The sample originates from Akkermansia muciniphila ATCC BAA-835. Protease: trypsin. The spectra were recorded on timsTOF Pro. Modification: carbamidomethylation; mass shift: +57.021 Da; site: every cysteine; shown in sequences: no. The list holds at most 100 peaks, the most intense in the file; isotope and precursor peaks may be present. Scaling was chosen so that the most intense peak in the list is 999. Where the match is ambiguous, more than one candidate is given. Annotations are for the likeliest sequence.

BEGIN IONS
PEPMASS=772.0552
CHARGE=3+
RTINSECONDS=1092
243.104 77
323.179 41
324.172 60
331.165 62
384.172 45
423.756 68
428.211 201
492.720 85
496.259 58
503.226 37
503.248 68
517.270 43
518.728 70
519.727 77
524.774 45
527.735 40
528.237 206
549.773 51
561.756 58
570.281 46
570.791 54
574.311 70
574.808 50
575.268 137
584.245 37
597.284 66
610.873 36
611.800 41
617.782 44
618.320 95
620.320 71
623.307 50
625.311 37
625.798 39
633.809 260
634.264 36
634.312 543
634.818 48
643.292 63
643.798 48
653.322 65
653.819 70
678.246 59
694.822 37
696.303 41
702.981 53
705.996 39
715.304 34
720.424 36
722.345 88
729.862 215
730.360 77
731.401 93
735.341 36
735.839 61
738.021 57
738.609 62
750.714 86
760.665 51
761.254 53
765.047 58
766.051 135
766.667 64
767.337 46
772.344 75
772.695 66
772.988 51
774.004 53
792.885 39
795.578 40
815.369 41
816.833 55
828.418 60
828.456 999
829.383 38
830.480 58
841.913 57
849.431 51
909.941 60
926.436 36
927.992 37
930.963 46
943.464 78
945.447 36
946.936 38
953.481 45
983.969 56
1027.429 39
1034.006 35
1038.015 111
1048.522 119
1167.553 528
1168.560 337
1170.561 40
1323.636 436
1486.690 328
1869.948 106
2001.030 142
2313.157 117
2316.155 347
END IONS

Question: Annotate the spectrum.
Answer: 828.456 -> y7 | 1167.553 -> b12 | 1323.636 -> b14 | 1168.560 -> b12 isotope | 1486.690 -> b15 | 633.809 -> b13++ | 2001.030 -> y18 | 575.268 -> b12-H2O++ | 766.051 -> precursor-H2O+++ | 1048.522 -> y9 | 618.320 -> y5 | 731.401 -> y6 | 243.104 -> b3 | 574.311 -> y10++ | 653.819 -> b14-NH3++ | 518.728 -> b11-H2O++ | 653.322 -> b14-H2O++ | 735.839 -> b15-NH3++ isotope | 496.259 -> y8++ | 574.808 -> y10++ isotope | 524.774 -> y9++ | 517.270 -> y4 | 527.735 -> b11++ | 625.311 -> b13-NH3++ | 735.341 -> b15-NH3++ | 715.304 -> b7

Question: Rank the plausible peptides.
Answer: GGQATYHGPGQLVGYPITDLNR (0.99)

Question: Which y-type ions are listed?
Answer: y4, y5, y6, y7, y8, y9, y10 and y18.

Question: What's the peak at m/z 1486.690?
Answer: mz=1486.690; ion=b15; description=the first 15 residues (GGQATYHGPGQLVGY), charge 1+

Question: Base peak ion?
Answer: That's y7 at m/z 828.456, in other words the last 7 residues (PITDLNR), charge 1+.

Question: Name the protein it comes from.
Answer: Octanoyltransferase (lipB, B2UPW7), residues 72 to 93.